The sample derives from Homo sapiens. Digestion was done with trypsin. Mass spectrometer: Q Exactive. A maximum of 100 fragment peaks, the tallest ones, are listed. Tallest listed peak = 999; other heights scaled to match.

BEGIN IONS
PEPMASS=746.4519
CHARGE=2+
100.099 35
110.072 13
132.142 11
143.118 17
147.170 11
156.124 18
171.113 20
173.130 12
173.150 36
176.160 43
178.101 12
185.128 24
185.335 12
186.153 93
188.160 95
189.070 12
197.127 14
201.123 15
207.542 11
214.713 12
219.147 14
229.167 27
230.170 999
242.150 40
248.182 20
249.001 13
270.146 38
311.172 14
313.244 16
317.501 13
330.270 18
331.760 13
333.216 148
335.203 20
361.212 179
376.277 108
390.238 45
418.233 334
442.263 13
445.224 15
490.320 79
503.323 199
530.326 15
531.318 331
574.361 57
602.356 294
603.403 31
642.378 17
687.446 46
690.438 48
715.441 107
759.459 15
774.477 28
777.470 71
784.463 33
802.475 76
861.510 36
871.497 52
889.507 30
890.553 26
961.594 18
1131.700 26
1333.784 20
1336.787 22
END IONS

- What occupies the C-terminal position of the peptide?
  Lysine (K).

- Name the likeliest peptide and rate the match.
  * (tmt)-MGLALSSLNK(tmt), 0.99

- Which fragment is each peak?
  143.118 → internal GL-CO
171.113 → internal GL
173.130 → internal LS-CO
185.128 → internal LA
201.123 → internal LS
230.170 → cleaved tag
242.150 → internal GLA
333.216 → a1
361.212 → b1
376.277 → y1
390.238 → a2
418.233 → b2
490.320 → y2
503.323 → a3
531.318 → b3
574.361 → a4
602.356 → b4
603.403 → y3
687.446 → a5
690.438 → y4
715.441 → b5
759.459 → y5-H2O
774.477 → a6
777.470 → y5
784.463 → b6-H2O
802.475 → b6
861.510 → a7
871.497 → b7-H2O
889.507 → b7
890.553 → y6
961.594 → y7
1131.700 → y9

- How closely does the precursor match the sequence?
  Compared with the calculated m/z (746.4521), the error amounts to -0.3 ppm.

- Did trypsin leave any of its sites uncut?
  The peptide contains none.